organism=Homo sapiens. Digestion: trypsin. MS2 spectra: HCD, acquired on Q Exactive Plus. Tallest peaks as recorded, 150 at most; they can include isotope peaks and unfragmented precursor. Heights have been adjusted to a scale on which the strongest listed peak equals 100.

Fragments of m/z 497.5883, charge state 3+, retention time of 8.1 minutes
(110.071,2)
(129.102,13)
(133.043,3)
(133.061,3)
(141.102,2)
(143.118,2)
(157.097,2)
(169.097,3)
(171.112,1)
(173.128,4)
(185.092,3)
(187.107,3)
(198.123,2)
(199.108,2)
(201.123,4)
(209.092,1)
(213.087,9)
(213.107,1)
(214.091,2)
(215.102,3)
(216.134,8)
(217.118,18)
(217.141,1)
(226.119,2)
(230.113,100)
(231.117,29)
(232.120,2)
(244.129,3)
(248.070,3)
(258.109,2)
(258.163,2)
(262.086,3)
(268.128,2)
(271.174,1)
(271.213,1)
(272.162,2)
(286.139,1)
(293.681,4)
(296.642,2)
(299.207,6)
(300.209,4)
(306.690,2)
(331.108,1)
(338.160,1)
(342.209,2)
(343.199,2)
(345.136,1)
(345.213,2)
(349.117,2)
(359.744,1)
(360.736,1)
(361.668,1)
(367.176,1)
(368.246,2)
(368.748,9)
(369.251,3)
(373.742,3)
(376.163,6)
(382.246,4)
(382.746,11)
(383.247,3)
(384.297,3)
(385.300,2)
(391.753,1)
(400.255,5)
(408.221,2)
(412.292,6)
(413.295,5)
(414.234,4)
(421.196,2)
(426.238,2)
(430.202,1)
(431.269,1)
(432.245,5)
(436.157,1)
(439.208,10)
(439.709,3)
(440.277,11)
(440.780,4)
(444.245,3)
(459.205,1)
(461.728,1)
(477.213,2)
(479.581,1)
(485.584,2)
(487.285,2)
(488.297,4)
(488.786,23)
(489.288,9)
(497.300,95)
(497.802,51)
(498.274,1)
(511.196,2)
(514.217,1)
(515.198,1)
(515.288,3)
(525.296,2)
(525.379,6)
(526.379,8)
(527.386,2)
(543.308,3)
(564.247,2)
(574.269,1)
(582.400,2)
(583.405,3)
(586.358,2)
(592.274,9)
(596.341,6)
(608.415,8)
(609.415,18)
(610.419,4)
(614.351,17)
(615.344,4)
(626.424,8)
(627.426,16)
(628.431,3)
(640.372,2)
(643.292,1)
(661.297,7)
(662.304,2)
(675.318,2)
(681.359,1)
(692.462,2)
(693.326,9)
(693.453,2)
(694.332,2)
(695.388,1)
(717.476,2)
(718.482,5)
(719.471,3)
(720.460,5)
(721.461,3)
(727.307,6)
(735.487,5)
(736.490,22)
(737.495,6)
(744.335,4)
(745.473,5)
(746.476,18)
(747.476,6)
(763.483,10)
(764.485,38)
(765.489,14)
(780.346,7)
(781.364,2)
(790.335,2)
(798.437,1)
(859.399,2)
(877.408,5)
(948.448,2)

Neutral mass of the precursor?
Subtract 1.00728 from the m/z and multiply the result by 3: 1489.743 Da.

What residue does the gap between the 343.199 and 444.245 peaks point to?
The difference is 101.046, which corresponds to threonine (T), residue mass 101.048.

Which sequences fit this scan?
{"VDKTVAPSTC[Carbamidomethyl]SKPT": 0.99}

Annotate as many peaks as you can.
133.043 immonium C(cam); 187.107 a2; 199.108 y2-H2O; 215.102 b2; 217.118 y2; 272.162 b5++; 296.642 y5++; 338.160 y6-H2O++; 343.199 b3; 345.213 y3; 414.234 y4-H2O; 426.238 b4-H2O; 430.202 y8-H2O++; 432.245 y4; 439.208 y8++; 439.709 y8++ isotope; 444.245 b4; 525.296 b5-H2O; 543.308 b5; 574.269 y5-H2O; 586.358 a6; 592.274 y5; 596.341 b6-H2O; 614.351 b6; 675.318 y6-H2O; 693.326 y6; 694.332 y6 isotope; 798.437 b8; 859.399 y8-H2O; 877.408 y8; 948.448 y9

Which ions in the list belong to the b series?
b2, b3, b4, b5, b6 and b8.